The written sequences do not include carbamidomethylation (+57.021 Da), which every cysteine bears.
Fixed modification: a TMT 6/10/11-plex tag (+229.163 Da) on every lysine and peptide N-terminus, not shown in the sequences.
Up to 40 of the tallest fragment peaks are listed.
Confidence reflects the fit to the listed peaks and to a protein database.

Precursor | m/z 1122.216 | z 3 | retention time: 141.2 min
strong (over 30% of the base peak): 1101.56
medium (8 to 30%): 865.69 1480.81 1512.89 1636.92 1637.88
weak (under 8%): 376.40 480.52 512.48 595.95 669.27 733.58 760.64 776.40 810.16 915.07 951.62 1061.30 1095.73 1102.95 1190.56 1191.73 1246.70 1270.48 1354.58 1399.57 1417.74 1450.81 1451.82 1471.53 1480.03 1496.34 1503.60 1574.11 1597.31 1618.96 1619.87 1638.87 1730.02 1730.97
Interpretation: LPESENLQEFWANLIGGVDM[Oxidation]VTDDDRR (prob. 0.60)
Explained peaks:
y8^2+	512.48

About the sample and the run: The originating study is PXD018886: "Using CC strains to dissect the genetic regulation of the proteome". Sample from Mus musculus. Liver lysed in urea/EPPS, reduced, alkylated, Lys-C/trypsin digested, TMT11plex labelled with pooled reference channel, basic pH reversed-phase fractionation (12 of 24 fractions), nanoLC on Accucore C18, Orbitrap Fusion Lumos SPS-MS3. Sample details: material: liver; strain: Collaborative Cross inbred strains (mixed); mixed: 10 Collaborative Cross mice of both sexes plus pooled reference channel. Proteins were proteolysed with trypsin. Run on Orbitrap Fusion Lumos, fragmented with CID. The fragment scans are low resolution (about ±0.5 m/z).